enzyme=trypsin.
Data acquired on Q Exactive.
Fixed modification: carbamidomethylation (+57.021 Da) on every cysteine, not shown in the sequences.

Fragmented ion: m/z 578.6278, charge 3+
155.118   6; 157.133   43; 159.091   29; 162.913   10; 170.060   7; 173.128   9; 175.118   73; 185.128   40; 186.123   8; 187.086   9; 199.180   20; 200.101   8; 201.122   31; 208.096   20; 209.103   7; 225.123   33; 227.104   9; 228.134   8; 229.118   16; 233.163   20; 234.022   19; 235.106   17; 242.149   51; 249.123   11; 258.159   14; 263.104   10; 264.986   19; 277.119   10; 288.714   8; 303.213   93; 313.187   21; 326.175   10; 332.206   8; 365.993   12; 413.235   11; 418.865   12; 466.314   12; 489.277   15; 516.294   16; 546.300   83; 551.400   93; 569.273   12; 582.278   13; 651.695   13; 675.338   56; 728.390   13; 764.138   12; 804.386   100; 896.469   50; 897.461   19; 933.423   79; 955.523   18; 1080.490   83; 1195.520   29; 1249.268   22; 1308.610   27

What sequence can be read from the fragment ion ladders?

The precursor sits at m/z 578.6278 with charge 3+, so the neutral mass is 1732.862 Da.

Series: y; read from: C-terminus; start: water plus a proton (19.018):
y1 175.118: +156.100 = R
y2 303.213: +128.095 = K
y ion 489.277: +186.064 = maybe W, or A + D, or E + G; order not shown
y ion 546.300: +57.023 = G
y ion 675.338: +129.038 = E
y ion 804.386: +129.048 = E
y ion 933.423: +129.037 = E
y ion 1080.490: +147.067 = F
y ion 1195.520: +115.030 = D
y ion 1308.610: +113.090 = L/I
Intact peptide (MH+) less the final y ion: 425.26 = an unassigned stretch

Beginning at a proton (1.007), read the b ions from the N-terminus:
b2 242.149: +241.142 = maybe L/I + Q; order not shown
b3 313.187: +71.038 = A

Across the two ladders, b 313.187 to the complement of y 1308.610: 113.08 = L/I

From these steps alone: <gap 241.142>ALLDFEEEG<gap 186.064>KR. L is written for L/I.

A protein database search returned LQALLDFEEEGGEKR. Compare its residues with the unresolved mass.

- LQ: calculated 241.143, observed 241.142
- GE: calculated 186.064, observed 186.064
Whole peptide: calculated 1732.863 Da, measured 1732.862.

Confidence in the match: secure, 99%
Peak assignments: 804.386 y7, 303.213 y2, 546.300 y5, 1080.490 y9, 933.423 y8, 175.118 y1, 675.338 y6, 242.149 b2, 157.133 internal AL-CO, 185.128 internal AL, 225.123 b2-NH3, 201.122 internal LD-CO, 1195.520 y10, 1308.610 y11, 313.187 b3, 235.106 internal DF-CO, 229.118 internal LD, 489.277 y4, 249.123 internal FE-CO, 277.119 internal FE, 263.104 internal DF, 200.101 internal QA